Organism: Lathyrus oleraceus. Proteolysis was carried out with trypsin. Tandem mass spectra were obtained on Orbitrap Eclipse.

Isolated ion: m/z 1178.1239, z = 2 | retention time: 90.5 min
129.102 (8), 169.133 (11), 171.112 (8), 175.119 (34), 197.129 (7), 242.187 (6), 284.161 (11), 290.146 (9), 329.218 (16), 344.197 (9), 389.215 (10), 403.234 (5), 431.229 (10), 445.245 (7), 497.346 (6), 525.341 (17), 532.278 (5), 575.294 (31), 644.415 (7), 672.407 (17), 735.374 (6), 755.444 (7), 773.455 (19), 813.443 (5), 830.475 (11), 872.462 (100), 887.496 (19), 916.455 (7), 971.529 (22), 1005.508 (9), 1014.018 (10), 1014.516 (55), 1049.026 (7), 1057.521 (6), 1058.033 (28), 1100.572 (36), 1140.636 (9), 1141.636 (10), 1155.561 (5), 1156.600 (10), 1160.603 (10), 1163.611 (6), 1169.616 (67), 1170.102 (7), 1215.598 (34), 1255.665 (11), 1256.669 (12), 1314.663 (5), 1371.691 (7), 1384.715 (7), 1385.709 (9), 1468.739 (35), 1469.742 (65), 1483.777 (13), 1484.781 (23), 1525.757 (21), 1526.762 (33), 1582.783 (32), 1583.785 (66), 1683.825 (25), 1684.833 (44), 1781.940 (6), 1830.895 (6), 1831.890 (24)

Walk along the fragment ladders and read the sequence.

A neutral mass of 2354.233 Da follows from the precursor at m/z 1178.1239 with charge 2+.

y series from the C-terminal end, starting value H2O + H+ (19.018):
y1 175.119: +156.101 = R
y2 290.146: +115.027 = D
y3 389.215: +99.069 = V
y4 575.294: +186.079 = W
y? 872.462: +297.168 = unidentified residues
y? 971.529: +99.067 = V
y? 1100.572: +129.043 = E
y? 1215.598: +115.026 = D
y? 1314.663: +99.065 = V
y? 1371.691: +57.028 = G
y? 1468.739: +97.048 = P
y? 1525.757: +57.018 = G
y? 1582.783: +57.026 = G
y? 1683.825: +101.042 = T
y? 1830.895: +147.070 = F
Delta (MH+ - last y): 524.35 = unidentified residues

Reading from the N-terminal end, the b series starts at a proton (1.007):
b2 242.187: +241.180 = a gap that may be K + L/I (this step gives no order)
b3 329.218: +87.031 = S
b5 525.341: +196.123 = a gap that may be P + V (this step gives no order)
b6 672.407: +147.066 = F
b7 773.455: +101.048 = T
b8 830.475: +57.020 = G
b9 887.496: +57.021 = G
b? 1140.636: +253.140 = a gap that may be P + R (this step gives no order)
b? 1255.665: +115.029 = D
b? 1384.715: +129.050 = E
b? 1483.777: +99.062 = V

That gives [241.180]S[196.123]FTGGPGVDEV[297.168]WVDR; these steps do not settle the rest.

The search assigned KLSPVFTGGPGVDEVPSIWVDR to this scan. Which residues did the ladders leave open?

The gap of 241.180 is KL, calculated 241.179.
The gap of 196.123 is PV, calculated 196.121.
The gap of 297.168 is PSI, calculated 297.169.
Peptide mass: 2354.227 Da (calculated).

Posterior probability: 0.99
Fragment assignments: y1 at 175.119, y2 at 290.146, y3 at 389.215, y4 at 575.294, y7 at 872.462, y8 at 971.529, y9 at 1100.572, y10 at 1215.598, y11 at 1314.663, y12 at 1371.691, y13 at 1468.739, y14 at 1525.757, y15 at 1582.783, y16 at 1683.825, y17 at 1830.895, y19^2 at 1014.018, y20^2 at 1057.521, b2 at 242.187, b3 at 329.218, b5 at 525.341, b6 at 672.407, b7 at 773.455, b8 at 830.475, b9 at 887.496, b12 at 1140.636, b13 at 1255.665, b14 at 1384.715, b15 at 1483.777, y19-17^2 at 1005.508, y20-17^2 at 1049.026, b7-18 at 755.444, b8-17 at 813.443, a5 at 497.346, a6 at 644.415, p-17^2 at 1169.616, internal PV-28 at 169.133, internal PV at 197.129, internal SPV at 284.161, internal PVF at 344.197, internal SPVF at 431.229, internal PVFT at 445.245, b12 13C at 1141.636, b13 13C at 1256.669, b14 13C at 1385.709, b15 13C at 1484.781, y14 13C at 1526.762, y16 13C at 1684.833